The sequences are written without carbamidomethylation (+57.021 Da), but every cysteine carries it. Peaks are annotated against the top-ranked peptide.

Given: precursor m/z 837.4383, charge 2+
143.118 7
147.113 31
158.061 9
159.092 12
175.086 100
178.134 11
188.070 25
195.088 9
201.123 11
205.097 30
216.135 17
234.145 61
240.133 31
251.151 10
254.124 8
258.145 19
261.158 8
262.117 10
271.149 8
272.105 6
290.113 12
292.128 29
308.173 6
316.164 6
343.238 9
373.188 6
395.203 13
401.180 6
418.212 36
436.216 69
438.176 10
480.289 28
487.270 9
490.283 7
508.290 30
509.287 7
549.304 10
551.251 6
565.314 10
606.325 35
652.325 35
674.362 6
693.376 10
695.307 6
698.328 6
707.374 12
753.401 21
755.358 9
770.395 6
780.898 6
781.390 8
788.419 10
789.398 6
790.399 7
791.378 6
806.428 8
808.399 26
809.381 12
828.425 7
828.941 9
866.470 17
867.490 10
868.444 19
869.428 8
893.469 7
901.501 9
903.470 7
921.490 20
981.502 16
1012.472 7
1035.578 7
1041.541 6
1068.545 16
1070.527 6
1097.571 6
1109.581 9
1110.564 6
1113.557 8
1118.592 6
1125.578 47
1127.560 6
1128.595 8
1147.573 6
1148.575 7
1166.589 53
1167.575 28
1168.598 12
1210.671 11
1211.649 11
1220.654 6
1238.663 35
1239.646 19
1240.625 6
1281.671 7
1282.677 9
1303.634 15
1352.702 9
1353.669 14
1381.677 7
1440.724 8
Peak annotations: 147.113 -> y1; 234.145 -> y2; 436.216 -> y3; 549.304 -> y4; 606.325 -> y5; 753.401 -> y6; 866.470 -> y7; 981.502 -> y8; 1109.581 -> y9; 1166.589 -> y10; 1303.634 -> y11; 652.325 -> y11++; 780.898 -> y14++; 201.123 -> b2; 258.145 -> b3; 508.290 -> b5; 565.314 -> b6; 693.376 -> b7; 808.399 -> b8; 921.490 -> b9; 1068.545 -> b10; 1125.578 -> b11; 1238.663 -> b12; 1440.724 -> b13; 216.135 -> y2-H2O; 418.212 -> y3-H2O; 1148.575 -> y10-H2O; 240.133 -> b3-H2O; 490.283 -> b5-H2O; 790.399 -> b8-H2O; 791.378 -> b8-NH3; 903.470 -> b9-H2O; 1220.654 -> b12-H2O; 1097.571 -> a11; 828.425 -> precursor-H2O++; 195.088 -> internal-HG; 205.097 -> internal-FG; 251.151 -> internal-LH; 261.158 -> internal-LF; 262.117 -> internal-W(+15.99)S-CO; 272.105 -> internal-W(+15.99)S-H2O; 290.113 -> internal-W(+15.99)S; 308.173 -> internal-GLH; 316.164 -> internal-IW(+15.99); 373.188 -> internal-GIW(+15.99); 395.203 -> internal-SGLH; 438.176 -> internal-HGQD; 159.092 -> W immonium
Rank 1: LSGLHGQDLFGIW(+15.99)SK
Match probability: 0.90
Modifications: oxidation on W13 | Formula: C77H116N20O22 | Theoretical neutral mass: 1672.8573 Da | Mass error: +2.8 ppm | Backbone bonds with an ion: 14 of 14 | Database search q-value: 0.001 | Protein: Prostatic acid phosphatase (ACP3, P15309) | Residues: 194-208 | Residues the ladder does not order: none

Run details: The sample was prepared from Homo sapiens. Recorded for this sample: material: seminal plasma; clinical group: healthy normozoospermic fertile. Peptides were produced with trypsin as the protease. What were the spectra measured on? Q Exactive HF.